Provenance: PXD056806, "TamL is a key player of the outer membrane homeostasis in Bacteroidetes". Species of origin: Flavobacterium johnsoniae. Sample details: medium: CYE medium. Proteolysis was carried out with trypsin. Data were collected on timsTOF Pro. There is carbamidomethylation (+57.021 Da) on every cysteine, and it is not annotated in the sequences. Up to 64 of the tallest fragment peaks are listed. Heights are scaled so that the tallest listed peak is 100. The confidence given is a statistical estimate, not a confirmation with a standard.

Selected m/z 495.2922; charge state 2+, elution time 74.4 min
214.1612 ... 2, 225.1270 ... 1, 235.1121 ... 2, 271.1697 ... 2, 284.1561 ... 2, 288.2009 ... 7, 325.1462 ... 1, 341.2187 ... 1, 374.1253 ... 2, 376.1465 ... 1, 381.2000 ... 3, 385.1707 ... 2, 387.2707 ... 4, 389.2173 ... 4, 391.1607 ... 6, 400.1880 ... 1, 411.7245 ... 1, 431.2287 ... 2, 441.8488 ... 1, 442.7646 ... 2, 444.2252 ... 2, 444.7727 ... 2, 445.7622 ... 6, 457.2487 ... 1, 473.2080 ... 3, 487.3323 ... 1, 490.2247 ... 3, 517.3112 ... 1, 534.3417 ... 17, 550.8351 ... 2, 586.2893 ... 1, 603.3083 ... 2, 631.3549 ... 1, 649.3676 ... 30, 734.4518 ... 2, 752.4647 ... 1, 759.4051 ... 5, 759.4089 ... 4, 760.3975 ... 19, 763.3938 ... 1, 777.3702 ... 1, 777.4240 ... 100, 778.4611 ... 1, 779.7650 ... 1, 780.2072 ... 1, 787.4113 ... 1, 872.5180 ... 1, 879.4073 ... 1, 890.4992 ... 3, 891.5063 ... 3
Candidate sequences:
* VIQDFVIR	firm
Elemental formula: C46H76N12O12 | Calculated mass: 988.5706 Da | Error: -0.7 ppm | Bond coverage: 6 of 7 | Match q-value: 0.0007 | Measured neutral mass: 988.570 Da | Order not shown by the fragments: I7-R8
Fragment ions:
- y2, 288.2009
- b3, 341.2187
- y3, 387.2707
- y6²⁺, 389.2173
- internal QDF, 391.1607
- y7²⁺, 445.7622
- y4-NH3, 517.3112
- y4, 534.3417
- b5-NH3, 586.2893
- b5, 603.3083
- y5-H2O, 631.3549
- y5, 649.3676
- y6-H2O, 759.4089
- y6-NH3, 760.3975
- y6, 777.4240
- y7, 890.4992
- y7 M+1, 891.5063